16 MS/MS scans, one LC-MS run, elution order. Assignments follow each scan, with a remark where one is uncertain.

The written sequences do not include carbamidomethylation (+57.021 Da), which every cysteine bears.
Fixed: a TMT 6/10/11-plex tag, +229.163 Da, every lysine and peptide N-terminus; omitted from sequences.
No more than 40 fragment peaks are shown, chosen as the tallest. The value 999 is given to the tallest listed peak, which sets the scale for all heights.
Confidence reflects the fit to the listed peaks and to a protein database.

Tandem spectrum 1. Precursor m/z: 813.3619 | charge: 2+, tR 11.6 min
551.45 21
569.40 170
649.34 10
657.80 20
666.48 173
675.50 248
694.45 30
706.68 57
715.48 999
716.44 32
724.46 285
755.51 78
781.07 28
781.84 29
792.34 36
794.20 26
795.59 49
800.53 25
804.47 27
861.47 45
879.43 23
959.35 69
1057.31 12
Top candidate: S[+79.9663]RS[+79.9663]RT[+79.9663]PPVTR
Match probability: 0.30
Runners-up: S[+79.9663]RSRT[+79.9663]PPVT[+79.9663]R, 0.05; SRS[+79.9663]RT[+79.9663]PPVT[+79.9663]R, 0.05
What each peak is for the first candidate: 551.45: y5-H2O, 569.40: y5, 804.47: precursor-H2O++, 959.35: b5-H3PO4, 1057.31: b5

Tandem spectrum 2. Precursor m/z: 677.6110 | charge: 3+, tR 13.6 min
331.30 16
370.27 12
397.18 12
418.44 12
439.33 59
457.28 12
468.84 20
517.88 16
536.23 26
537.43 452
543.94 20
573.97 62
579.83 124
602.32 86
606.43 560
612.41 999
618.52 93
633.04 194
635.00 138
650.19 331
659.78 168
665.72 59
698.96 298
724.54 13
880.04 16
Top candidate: S[+79.9663]AS[+79.9663]PPPATSSS[+79.9663]SSSRR
Match probability: 0.15
Runners-up: S[+79.9663]AS[+79.9663]PPPATSSSSSS[+79.9663]RR, 0.15; S[+79.9663]AS[+79.9663]PPPATSSSS[+79.9663]SSRR, 0.15; S[+79.9663]AS[+79.9663]PPPATSSSSS[+79.9663]SRR, 0.15
What each peak is for the first candidate: 370.27: b2-H3PO4, 537.43: b3-H3PO4, 635.00: b3, 650.19: y12++ or y13-H3PO4++, 698.96: y13++

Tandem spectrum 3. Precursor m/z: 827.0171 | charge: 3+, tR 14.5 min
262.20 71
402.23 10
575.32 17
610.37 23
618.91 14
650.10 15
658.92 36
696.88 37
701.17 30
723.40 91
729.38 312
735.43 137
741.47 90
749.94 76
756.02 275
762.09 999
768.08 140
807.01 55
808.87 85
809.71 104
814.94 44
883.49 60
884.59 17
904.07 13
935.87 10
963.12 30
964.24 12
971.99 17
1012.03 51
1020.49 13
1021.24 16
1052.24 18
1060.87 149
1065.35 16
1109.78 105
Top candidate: RGS[+79.9663]SADS[+79.9663]LPSHRPS[+79.9663]PTDSR
Match probability: 0.20
Runners-up: RGSS[+79.9663]ADS[+79.9663]LPSHRPS[+79.9663]PTDSR, 0.20; RGS[+79.9663]SADSLPS[+79.9663]HRPS[+79.9663]PTDSR, 0.15; RGSS[+79.9663]ADSLPS[+79.9663]HRPS[+79.9663]PTDSR, 0.10
What each peak is for the first candidate: 262.20: y2, 658.92: y11++, 741.47: y7-H3PO4, 749.94: y13-H3PO4++, 883.49: b6, 884.59: b6 13C, 1060.87: b17-H3PO4++, 1109.78: b17++

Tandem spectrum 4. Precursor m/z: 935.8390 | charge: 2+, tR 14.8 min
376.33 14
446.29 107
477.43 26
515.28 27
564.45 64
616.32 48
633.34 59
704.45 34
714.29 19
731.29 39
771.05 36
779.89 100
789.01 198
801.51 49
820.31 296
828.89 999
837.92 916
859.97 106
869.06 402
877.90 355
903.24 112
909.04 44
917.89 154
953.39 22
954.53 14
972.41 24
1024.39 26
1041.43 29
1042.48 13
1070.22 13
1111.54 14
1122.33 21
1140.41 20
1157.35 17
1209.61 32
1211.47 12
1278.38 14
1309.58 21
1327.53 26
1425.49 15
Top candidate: TDS[+79.9663]TSS[+79.9663]TAS[+79.9663]STSNR
Match probability: 0.55
Runners-up: TDST[+79.9663]SS[+79.9663]TAS[+79.9663]STSNR, 0.10; TDS[+79.9663]TSS[+79.9663]TASS[+79.9663]TSNR, 0.05
What each peak is for the first candidate: 376.33: y3, 446.29: b2, 477.43: y4, 515.28: b3-H3PO4, 564.45: y5, 616.32: b4-H3PO4, 633.34: y6-H3PO4, 704.45: y7-H3PO4, 731.29: y6, 771.05: y13++, 801.51: b5, 903.24: y8, 972.41: y9-H3PO4, 1041.43: a7, 1042.48: b8-H3PO4, 1122.33: b8-H2O, 1209.61: b9-H3PO4, 1327.53: y12-H3PO4

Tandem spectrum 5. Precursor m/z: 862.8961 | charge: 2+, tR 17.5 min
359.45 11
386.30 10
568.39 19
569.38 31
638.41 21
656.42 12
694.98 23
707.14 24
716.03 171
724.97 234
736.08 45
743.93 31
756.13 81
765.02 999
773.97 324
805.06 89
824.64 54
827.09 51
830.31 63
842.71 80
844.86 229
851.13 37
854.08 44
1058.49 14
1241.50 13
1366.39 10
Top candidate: RS[+79.9663]LS[+79.9663]RS[+79.9663]PLPSR
Match probability: 0.85
Modifications: phosphorylation on S2, phosphorylation on S4 and phosphorylation on S6 | Bond coverage: 2 of 10 | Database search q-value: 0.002 | From protein: Cyclin-dependent kinase 12 (CDK12, Q9NYV4)
What each peak is: 386.30: b1, 568.39: b3-H3PO4, 569.38: y5, 854.08: precursor-H2O++, 1058.49: b6-H3PO4, 1241.50: y10-H3PO4

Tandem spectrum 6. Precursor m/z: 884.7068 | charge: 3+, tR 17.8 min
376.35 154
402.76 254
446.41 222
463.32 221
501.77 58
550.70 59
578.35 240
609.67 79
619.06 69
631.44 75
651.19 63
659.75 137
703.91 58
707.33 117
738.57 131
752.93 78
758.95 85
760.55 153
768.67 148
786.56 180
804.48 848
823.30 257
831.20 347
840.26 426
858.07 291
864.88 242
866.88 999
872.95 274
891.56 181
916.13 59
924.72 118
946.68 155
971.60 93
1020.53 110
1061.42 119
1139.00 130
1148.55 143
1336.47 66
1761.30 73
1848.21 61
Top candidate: TN[+0.9840]GQEADDSST[+79.9663]SEESPEDSK
Match probability: 0.85
Modifications: deamidation on N2 and phosphorylation on T11 | Bond coverage: 12 of 19 | From protein: Caspase recruitment domain-containing protein 11 (CARD11, Q9BXL7)
What each peak is: 376.35: y1, 402.76: y5++, 463.32: y2, 578.35: y3, 631.44: b4, 659.75: b11-H3PO4++, 707.33: y4, 752.93: y11++, 760.55: b5, 786.56: y5-H2O, 804.48: y5, 831.20: b6, 891.56: y6, 916.13: b15-H2O++, 924.72: b16-H3PO4++ or b15++, 946.68: b7 or y15++, 1020.53: y7, 1061.42: b8, 1139.00: b19++, 1148.55: b9

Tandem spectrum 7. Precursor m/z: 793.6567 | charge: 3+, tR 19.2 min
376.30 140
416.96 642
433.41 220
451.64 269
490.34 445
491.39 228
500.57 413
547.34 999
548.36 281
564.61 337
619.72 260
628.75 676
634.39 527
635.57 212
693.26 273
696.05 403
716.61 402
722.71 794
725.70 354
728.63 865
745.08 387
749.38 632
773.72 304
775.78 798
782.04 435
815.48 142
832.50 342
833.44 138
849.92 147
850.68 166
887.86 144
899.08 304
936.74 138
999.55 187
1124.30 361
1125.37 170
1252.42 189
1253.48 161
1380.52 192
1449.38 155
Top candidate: SQS[+79.9663]S[+79.9663]DTEQQS[+79.9663]PTSGGGK
Match probability: 0.30
Runners-up: SQS[+79.9663]SDT[+79.9663]EQQS[+79.9663]PTSGGGK, 0.15; SQSS[+79.9663]DT[+79.9663]EQQS[+79.9663]PTSGGGK, 0.15; S[+79.9663]QSS[+79.9663]DTEQQS[+79.9663]PTSGGGK, 0.15
What each peak is for the first candidate: 376.30: y1, 416.96: y7++, 433.41: y2, 490.34: y3, 500.57: y8++, 547.34: y4, 548.36: y4 13C, 564.61: y9++, 628.75: y10++, 634.39: y5, 635.57: y5 13C, 693.26: y11++, 815.48: y7-NH3, 832.50: y7, 833.44: y7 13C, 999.55: y8, 1124.30: b7, 1125.37: b7 13C, 1252.42: b8, 1253.48: b8 13C, 1380.52: b9

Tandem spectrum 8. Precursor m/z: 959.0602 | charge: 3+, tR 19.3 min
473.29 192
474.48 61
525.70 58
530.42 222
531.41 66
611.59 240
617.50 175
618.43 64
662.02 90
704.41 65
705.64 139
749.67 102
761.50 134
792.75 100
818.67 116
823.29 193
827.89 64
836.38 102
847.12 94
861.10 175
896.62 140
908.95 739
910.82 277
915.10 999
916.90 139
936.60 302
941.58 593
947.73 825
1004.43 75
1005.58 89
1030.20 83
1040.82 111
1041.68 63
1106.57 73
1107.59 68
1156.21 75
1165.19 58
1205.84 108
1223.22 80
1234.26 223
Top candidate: not identified

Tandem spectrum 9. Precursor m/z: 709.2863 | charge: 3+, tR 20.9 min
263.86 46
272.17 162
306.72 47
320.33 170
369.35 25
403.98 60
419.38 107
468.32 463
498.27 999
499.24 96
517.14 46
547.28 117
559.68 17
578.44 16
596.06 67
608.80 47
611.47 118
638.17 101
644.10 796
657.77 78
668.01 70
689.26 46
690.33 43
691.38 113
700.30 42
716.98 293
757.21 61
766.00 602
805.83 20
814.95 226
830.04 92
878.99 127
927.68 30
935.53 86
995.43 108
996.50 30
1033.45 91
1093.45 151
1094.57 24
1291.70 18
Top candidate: RAS[+79.9663]IS[+79.9663]EPS[+79.9663]DTDPEPR
Match probability: 0.80
Runners-up: RAS[+79.9663]IS[+79.9663]EPSDT[+79.9663]DPEPR, 0.15
From protein: Serine/threonine-protein kinase 11-interacting protein (STK11IP, Q8N1F8)
What each peak is for the first candidate: 263.86: b3-H3PO4++, 272.17: y2, 320.33: b4-H3PO4++, 369.35: b4++, 403.98: b5-H3PO4++, 468.32: b6-H3PO4++, 498.27: y4, 499.24: y4 13C, 547.28: y9++, 611.47: y10++, 657.77: b9-H3PO4++, 757.21: b10++, 766.00: b11-H3PO4++, 805.83: b11-H2O++, 814.95: b11++, 878.99: b13-H3PO4++, 935.53: b6-H3PO4, 995.43: y9-H3PO4, 1033.45: b6, 1093.45: y9, 1094.57: y9 13C, 1291.70: y11-H3PO4

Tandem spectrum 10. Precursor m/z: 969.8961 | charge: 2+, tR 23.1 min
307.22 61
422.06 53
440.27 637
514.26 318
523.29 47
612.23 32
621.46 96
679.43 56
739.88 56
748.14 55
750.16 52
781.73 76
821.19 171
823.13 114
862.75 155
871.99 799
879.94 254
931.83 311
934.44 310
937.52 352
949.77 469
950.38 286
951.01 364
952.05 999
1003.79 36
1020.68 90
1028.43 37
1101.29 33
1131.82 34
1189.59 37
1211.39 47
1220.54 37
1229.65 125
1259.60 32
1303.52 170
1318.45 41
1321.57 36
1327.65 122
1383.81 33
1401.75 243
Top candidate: SNT[+79.9663]PES[+79.9663]IAET[+79.9663]PPAR
Match probability: 0.55
Runners-up: S[+79.9663]NTPES[+79.9663]IAET[+79.9663]PPAR, 0.45
From protein: Insulin receptor substrate 2 (IRS2, Q9Y4H2)
What each peak is for the first candidate: 440.27: y4, 514.26: b3-H3PO4, 523.29: y5-H3PO4, 612.23: b3, 621.46: y5, 750.16: y6, 821.19: y7 or b5-NH3, 934.44: y8, 1020.68: b7-H3PO4, 1189.59: b8, 1220.54: b9-H3PO4, 1229.65: y11-H3PO4, 1318.45: b9, 1327.65: y11, 1401.75: b10-H3PO4

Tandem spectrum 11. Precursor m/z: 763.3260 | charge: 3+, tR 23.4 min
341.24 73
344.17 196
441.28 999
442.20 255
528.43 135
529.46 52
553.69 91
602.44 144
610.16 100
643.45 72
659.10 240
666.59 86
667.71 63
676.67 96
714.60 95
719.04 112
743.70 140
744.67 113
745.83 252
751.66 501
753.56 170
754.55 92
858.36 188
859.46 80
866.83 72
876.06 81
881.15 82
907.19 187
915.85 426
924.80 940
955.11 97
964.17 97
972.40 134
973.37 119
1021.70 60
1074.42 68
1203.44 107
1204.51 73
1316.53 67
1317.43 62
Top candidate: S[+79.9663]LPAAM[+15.9949]AT[+79.9663]PAVSGSNS[+79.9663]VSR
Match probability: 0.20
Runners-up: S[+79.9663]LPAAM[+15.9949]AT[+79.9663]PAVSGSNSVS[+79.9663]R, 0.15; S[+79.9663]LPAAM[+15.9949]AT[+79.9663]PAVS[+79.9663]GSNSVSR, 0.10; S[+79.9663]LPAAM[+15.9949]AT[+79.9663]PAVSGS[+79.9663]NSVSR, 0.10
What each peak is for the first candidate: 344.17: y3-NH3, 528.43: y4, 529.46: y4 13C, 610.16: b10-H3PO4++, 659.10: b10++ or b11-H3PO4++, 751.66: b12++, 881.15: b15++ or y17-H2O++, 915.85: b16-H3PO4++, 972.40: y9, 1316.53: b10, 1317.43: b10 13C

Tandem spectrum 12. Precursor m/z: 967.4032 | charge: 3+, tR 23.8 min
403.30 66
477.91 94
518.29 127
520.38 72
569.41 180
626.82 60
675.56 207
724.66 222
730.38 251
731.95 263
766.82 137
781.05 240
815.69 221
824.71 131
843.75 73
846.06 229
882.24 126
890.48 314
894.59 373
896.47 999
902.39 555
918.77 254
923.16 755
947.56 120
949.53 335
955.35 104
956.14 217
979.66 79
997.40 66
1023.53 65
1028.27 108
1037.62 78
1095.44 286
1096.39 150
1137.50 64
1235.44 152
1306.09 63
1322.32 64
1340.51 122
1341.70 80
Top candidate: S[+79.9663]RSLS[+79.9663]NSNPDISGTPTS[+79.9663]PDDEVR
Match probability: 0.15
Runners-up: S[+79.9663]RS[+79.9663]LSNSNPDISGTPTS[+79.9663]PDDEVR, 0.15; S[+79.9663]RSLSNS[+79.9663]NPDISGTPTS[+79.9663]PDDEVR, 0.15; SRS[+79.9663]LS[+79.9663]NSNPDISGTPTS[+79.9663]PDDEVR, 0.10
What each peak is for the first candidate: 403.30: y3, 518.29: y4, 569.41: b8-H3PO4++, 675.56: b10-H3PO4++, 730.38: y6, 731.95: b11-H3PO4++, 781.05: b11++, 890.48: y16++, 894.59: b14-H2O++, 902.39: b5-H2O, 997.40: y9-H3PO4, 1023.53: b7-H3PO4, 1095.44: y9, 1096.39: y9 13C, 1137.50: b8-H3PO4, 1235.44: b8, 1340.51: y12, 1341.70: y12 13C

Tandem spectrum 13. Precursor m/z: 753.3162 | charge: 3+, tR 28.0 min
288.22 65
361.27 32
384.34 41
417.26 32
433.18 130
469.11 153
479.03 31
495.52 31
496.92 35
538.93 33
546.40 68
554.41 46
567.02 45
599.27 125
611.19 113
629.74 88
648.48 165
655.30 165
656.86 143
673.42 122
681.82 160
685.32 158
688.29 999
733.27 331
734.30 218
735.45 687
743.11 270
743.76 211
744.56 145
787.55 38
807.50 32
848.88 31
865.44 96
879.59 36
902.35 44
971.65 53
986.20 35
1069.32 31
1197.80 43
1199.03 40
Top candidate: RS[+79.9663]VSGS[+79.9663]PES[+79.9663]DELQELR
Match probability: 0.35
Runners-up: RSVS[+79.9663]GS[+79.9663]PES[+79.9663]DELQELR, 0.35; RS[+79.9663]VS[+79.9663]GSPES[+79.9663]DELQELR, 0.25
From protein: Treslin (TICRR, Q7Z2Z1)
What each peak is for the first candidate: 288.22: y2, 417.26: y3, 433.18: b6-H3PO4++, 546.40: b8-H3PO4++, 554.41: b3-H3PO4, 599.27: y10-H3PO4++, 629.74: b9-H3PO4++, 648.48: y10++, 787.55: y6, 865.44: b6-H3PO4, 902.35: y7, 971.65: y8-H3PO4, 986.20: b14++, 1069.32: y8

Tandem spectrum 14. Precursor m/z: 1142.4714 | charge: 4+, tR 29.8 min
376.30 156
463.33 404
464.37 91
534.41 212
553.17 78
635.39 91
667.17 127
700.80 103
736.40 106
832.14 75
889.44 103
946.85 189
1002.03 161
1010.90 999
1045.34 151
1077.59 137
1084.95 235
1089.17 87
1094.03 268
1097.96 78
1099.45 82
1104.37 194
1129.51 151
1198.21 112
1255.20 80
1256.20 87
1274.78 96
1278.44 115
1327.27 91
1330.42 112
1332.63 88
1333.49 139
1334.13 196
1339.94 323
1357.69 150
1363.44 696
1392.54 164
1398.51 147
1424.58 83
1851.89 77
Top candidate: TINNQHS[+79.9663]VESQDNDQPDYDS[+79.9663]VAS[+79.9663]DEDTDLETTASK
Match probability: 0.10
Runners-up: TINNQHS[+79.9663]VESQDNDQPDYDS[+79.9663]VASDEDT[+79.9663]DLETTASK, 0.05; TINNQHS[+79.9663]VESQDNDQPDYDSVAS[+79.9663]DEDT[+79.9663]DLETTASK, 0.05; T[+79.9663]INNQHSVESQDNDQPDYDS[+79.9663]VASDEDT[+79.9663]DLETTASK, 0.05
What each peak is for the first candidate: 376.30: y1, 463.33: y2, 464.37: y2 13C, 534.41: y3, 635.39: y4, 667.17: b9++, 736.40: y5, 832.14: b12++, 946.85: b14++, 1010.90: b15++, 1104.37: b7, 1198.21: b18++, 1274.78: y20++, 1332.63: b9, 1339.94: b21-H3PO4++, 1851.89: b29++

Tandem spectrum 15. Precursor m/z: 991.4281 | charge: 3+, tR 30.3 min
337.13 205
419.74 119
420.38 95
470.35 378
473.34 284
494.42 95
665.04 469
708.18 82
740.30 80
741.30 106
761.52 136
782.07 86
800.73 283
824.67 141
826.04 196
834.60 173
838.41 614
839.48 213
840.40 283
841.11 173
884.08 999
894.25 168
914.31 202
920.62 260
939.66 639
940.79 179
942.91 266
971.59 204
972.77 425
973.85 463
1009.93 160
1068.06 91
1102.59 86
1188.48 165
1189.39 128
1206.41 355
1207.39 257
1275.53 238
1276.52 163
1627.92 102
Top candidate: YTPTS[+79.9663]PSYSPS[+79.9663]SPEYTPTS[+79.9663]PK
Match probability: 0.50
Runners-up: YTPT[+79.9663]SPSYSPS[+79.9663]SPEYTPTS[+79.9663]PK, 0.10; YTPTS[+79.9663]PS[+79.9663]YSPSSPEYTPTS[+79.9663]PK, 0.10; YT[+79.9663]PTSPSYSPS[+79.9663]SPEYTPTS[+79.9663]PK, 0.05
What each peak is for the first candidate: 419.74: y5++, 470.35: y6++, 473.34: y2, 494.42: b2, 665.04: y9++, 708.18: y10++, 740.30: y5-H3PO4, 741.30: y4, 761.52: b5-H3PO4, 838.41: y5, 839.48: y5 13C, 840.40: y12++, 884.08: y13++, 939.66: y6, 940.79: y6 13C, 1068.06: b16++, 1102.59: y7, 1188.48: b8-H2O, 1189.39: b8-H2O 13C, 1206.41: b8, 1207.39: b8 13C, 1275.53: b9-H2O, 1276.52: b9-H2O 13C

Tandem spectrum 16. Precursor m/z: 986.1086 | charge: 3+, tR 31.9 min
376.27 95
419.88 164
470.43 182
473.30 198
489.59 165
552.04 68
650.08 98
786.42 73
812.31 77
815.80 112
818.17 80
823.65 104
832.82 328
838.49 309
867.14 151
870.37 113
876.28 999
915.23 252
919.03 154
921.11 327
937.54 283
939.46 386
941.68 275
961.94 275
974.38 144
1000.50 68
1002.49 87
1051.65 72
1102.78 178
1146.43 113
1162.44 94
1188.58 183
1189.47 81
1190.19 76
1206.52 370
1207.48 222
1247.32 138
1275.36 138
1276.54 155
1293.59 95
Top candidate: YSPTS[+79.9663]PTYSPTS[+79.9663]PVYTPTS[+79.9663]PK
Match probability: 0.35
Runners-up: Y[+79.9663]SPTSPTYSPT[+79.9663]SPVYTPTS[+79.9663]PK, 0.15; YSPTS[+79.9663]PTYSPT[+79.9663]SPVYTPTS[+79.9663]PK, 0.10; YSPTS[+79.9663]PTYS[+79.9663]PTSPVYTPTS[+79.9663]PK, 0.10
What each peak is for the first candidate: 376.27: y1, 419.88: y5++, 470.43: y6++, 473.30: y2, 552.04: y7++, 650.08: y9++, 832.82: y12++, 838.49: y5, 876.28: y13++, 919.03: b14-H2O++, 939.46: y6, 1000.50: b15-H2O++, 1188.58: b8-H2O, 1189.47: b8-H2O 13C, 1190.19: y19-H3PO4++, 1206.52: b8, 1207.48: b8 13C, 1293.59: b9

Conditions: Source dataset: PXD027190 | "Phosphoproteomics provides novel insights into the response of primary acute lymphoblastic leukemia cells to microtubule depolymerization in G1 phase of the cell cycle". Sample: Homo sapiens. The study asks which protein expression and phosphorylation changes follow microtubule depolymerization by vincristine in G1-phase primary acute lymphoblastic leukemia cells. Elutriated G1 cells were treated with vehicle or vincristine for 12 h, with or without palbociclib pretreatment to block death induction, in biological triplicate and measured by TMT-multiplexed phosphoproteomics and total proteomics. RIPA lysis, FASP trypsin/LysC digestion, TMT10-plex labelling, TiO2 and Fe-NTA phosphopeptide enrichment, basic pH RP fractionation into 18 super-fractions, nanoLC C18, Orbitrap Fusion Lumos SPS-MS3. Sample conditions: strain: ALL-5 primary acute lymphoblastic leukemia cells; material: cells (G1 phase, elutriated); health: acute lymphoblastic leukemia; medium: Iscove's Modified Dulbecco's Medium with supplements; extract: phosphopeptide enriched (TiO2 and Fe-NTA). The digestion used trypsin. MS instrument: Orbitrap Fusion Lumos. MS2 resolution: low (0.5 m/z tolerance).